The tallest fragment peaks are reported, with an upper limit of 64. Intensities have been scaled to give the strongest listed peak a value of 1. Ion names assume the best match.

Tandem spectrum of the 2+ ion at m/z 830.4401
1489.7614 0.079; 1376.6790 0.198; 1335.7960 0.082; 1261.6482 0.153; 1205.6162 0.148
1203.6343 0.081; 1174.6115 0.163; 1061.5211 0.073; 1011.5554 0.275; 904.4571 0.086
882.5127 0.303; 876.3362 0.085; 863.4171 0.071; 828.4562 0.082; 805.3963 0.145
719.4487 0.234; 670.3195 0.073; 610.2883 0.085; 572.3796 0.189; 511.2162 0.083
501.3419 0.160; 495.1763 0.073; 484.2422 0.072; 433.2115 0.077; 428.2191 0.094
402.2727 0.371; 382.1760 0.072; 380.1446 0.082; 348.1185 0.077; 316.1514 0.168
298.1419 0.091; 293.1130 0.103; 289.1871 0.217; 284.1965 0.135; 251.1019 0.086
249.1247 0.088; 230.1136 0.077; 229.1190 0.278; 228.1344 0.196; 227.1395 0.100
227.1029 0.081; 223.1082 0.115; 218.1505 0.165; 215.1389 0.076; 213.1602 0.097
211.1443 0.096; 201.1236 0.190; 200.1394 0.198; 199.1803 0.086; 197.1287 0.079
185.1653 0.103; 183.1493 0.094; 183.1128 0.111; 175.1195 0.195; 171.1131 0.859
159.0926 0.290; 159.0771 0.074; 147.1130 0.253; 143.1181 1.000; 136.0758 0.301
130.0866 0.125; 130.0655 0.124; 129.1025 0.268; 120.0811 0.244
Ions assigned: 147.1130: y1, 218.1505: y2, 289.1871: y3, 402.2727: y4, 501.3419: y5, 572.3796: y6, 719.4487: y7, 882.5127: y8, 1011.5554: y9, 1174.6115: y10, 1261.6482: y11, 1376.6790: y12, 1489.7614: y13, 171.1131: b2, 284.1965: b3, 129.1025: y1-H2O, 130.0866: y1-NH3, 200.1394: y2-H2O, 201.1236: y2-NH3, 143.1181: a2, 185.1653: internal VL-CO, 213.1602: internal VL, 223.1082: internal SY-CO, 229.1190: internal LD, 251.1019: internal SY, 293.1130: internal YE, 298.1419: internal LDS-H2O, 316.1514: internal LDS, 380.1446: internal SYE, 382.1760: internal YFA, 495.1763: internal DSYE, 511.2162: internal EYFA, 120.0811: immonium F, 136.0758: immonium Y
Interpretation: AVLDSYEYFAVLAAK (confidence 0.99)
Chemical formula: C79H118N16O23 | Monoisotopic mass: 1658.8556 Da | Precursor error: +6.1 ppm | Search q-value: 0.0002 | Source protein: Small ribosomal subunit protein uS10m (MRPS10, P82664) | Protein's organism: Homo sapiens | Neutral mass: 1658.866 Da | Order not fixed by the main ion series: A1-V2

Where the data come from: The material is from Homo sapiens. Recorded for this sample: strain: HEK293T; material: cells; treatment: bait: NME4. The peptides result from digestion with trypsin. Peptides were fragmented with HCD and the spectra were recorded on Q Exactive HF.